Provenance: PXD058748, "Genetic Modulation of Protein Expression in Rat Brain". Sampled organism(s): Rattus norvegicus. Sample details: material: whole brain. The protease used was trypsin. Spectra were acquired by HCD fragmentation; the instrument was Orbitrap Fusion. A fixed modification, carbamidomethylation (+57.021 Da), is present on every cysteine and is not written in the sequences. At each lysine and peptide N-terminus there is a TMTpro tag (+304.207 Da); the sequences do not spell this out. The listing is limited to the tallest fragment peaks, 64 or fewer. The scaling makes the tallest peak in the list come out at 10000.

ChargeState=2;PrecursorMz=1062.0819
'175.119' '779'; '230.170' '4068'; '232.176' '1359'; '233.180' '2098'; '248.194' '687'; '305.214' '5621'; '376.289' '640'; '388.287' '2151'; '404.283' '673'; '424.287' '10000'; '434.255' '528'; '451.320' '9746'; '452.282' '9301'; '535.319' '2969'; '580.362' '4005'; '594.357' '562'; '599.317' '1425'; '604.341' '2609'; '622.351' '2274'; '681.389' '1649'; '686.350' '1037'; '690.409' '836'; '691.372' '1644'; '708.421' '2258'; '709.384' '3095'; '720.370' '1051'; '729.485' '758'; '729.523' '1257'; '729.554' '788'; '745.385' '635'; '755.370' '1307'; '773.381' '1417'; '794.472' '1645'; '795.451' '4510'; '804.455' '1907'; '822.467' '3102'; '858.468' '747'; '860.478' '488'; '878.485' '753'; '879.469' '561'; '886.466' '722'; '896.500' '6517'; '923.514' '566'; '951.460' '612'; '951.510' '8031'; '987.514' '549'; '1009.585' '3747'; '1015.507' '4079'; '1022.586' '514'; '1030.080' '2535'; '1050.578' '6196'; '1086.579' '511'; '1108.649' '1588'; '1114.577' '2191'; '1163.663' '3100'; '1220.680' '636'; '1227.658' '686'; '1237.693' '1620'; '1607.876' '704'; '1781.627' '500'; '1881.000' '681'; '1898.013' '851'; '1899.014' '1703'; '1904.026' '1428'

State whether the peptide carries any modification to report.
Yes, the peptide has oxidation on M2.

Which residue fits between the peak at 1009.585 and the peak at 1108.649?
That is a gap of 99.064, so it matches valine (V) (residue mass 99.068).

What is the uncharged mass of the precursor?
2122.149 Da, the result of (m/z minus 1.00728) times 2.

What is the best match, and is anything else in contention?
FM(+15.99)SSIEVITSQEK
Est. probability: 99%

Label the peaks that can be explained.
y1 451.32; y2 580.36; y3 708.42; y4 795.45; y5 896.50; y6 1009.59; y7 1108.65; y8 1237.69; b1 452.28; b2 599.32; b3 686.35; b4 773.38; b5 886.47; b6 1015.51; b7 1114.58; b8 1227.66; y3-H2O 690.41; y5-H2O 878.49; y5-NH3 879.47; y12-CH4SO 1607.88; b2-CH4SO 535.32; b3-CH4SO 622.35; b4-CH4SO 709.38; b4-H2O 755.37; b5-CH4SO 822.47; b6-CH4SO 951.51; b7-CH4SO 1050.58; b8-CH4SO 1163.66; a1 424.29; a4 745.39; a5 858.47; a6 987.51; a7 1086.58; p-CH4SO++ 1030.08; tag ion 305.21